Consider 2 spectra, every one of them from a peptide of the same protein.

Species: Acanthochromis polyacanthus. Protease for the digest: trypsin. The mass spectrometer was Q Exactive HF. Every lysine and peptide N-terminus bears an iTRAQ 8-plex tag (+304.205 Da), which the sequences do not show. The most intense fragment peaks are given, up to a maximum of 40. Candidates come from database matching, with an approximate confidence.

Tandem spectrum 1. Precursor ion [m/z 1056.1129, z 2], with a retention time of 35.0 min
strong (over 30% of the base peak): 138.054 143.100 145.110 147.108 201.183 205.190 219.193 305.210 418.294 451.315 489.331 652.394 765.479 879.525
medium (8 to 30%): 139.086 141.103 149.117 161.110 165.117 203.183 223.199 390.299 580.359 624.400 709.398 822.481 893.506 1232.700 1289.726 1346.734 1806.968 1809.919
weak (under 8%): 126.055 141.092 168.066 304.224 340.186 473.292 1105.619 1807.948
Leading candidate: LAYINPELALEEK
Probability correct: 0.99
Runners-up: -
Fragment ions: tag ion (305.21); internal PEL (340.19); a1 (390.30); b1 (418.29); y1 (451.32); b2 (489.33); y2 (580.36); a3 (624.40); b3 (652.39); y3 (709.40); b4 (765.48); y4 (822.48); b5 (879.53); y5 (893.51); b7 (1105.62); y8 (1232.70); b9 (1289.73); y9 (1346.73)

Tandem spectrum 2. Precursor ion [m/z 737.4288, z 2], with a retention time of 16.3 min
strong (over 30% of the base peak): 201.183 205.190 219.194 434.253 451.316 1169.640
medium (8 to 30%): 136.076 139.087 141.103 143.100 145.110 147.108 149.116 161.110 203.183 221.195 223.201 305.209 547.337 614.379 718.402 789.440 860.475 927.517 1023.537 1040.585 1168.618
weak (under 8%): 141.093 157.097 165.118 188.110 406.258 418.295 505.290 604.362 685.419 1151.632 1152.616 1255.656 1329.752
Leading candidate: ELGNAAYK
Probability correct: 0.99
Runners-up: -
Fragment ions: immonium Y (136.08); tag ion (305.21); a1 (406.26); b1 (434.25); y1 (451.32); b2 (547.34); b3 (604.36); y2 (614.38); y3 (685.42); b4 (718.40); b5 (789.44); b6 (860.48); y6 (927.52); b7 (1023.54)

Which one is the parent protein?
Stress-induced-phosphoprotein 1 (A0A3Q1GF25).

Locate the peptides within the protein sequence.
ELGNAAYK (229-236), LAYINPELALEEK (351-363).

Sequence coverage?
21 of 542 residues, which is 4%.